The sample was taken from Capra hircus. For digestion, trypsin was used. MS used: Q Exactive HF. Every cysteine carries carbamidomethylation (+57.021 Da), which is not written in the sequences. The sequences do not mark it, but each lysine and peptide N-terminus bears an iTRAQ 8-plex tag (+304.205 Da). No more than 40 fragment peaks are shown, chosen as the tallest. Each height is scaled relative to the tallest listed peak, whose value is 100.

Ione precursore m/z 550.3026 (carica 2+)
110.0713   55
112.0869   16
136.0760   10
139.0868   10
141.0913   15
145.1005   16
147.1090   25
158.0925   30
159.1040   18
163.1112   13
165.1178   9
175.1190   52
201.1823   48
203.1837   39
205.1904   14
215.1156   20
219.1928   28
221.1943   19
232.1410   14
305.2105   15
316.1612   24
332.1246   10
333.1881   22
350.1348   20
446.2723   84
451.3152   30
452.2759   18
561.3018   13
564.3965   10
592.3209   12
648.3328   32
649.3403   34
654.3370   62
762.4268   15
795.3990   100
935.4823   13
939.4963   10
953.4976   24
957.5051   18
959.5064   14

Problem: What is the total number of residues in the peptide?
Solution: The peptide is 7 residues long.

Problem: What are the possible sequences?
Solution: FSDITGR
Probability: 0.99

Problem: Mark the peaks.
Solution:
R-NH3 immonium: 112.0869
y1-NH3: 158.0925
y1: 175.1190
y2-NH3: 215.1156
y2: 232.1410
cleaved tag: 305.2105
y3-NH3: 316.1612
y3: 333.1881
y4: 446.2723
b1: 452.2759
y5: 561.3018
y6: 648.3328
b3: 654.3370

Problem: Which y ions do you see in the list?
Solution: y1, y2, y3, y4, y5 and y6.

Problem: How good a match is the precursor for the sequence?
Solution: A theoretical m/z of 550.3061 puts the error at -6.3 ppm.

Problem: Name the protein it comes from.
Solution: Dysferlin (A0A8C2S3A3), residues 924 to 930; the same sequence is also encoded elsewhere (other genes: 4).

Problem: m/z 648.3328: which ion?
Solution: The signal at m/z 648.3328 corresponds to y6, namely the last 6 residues (SDITGR), charge 1+.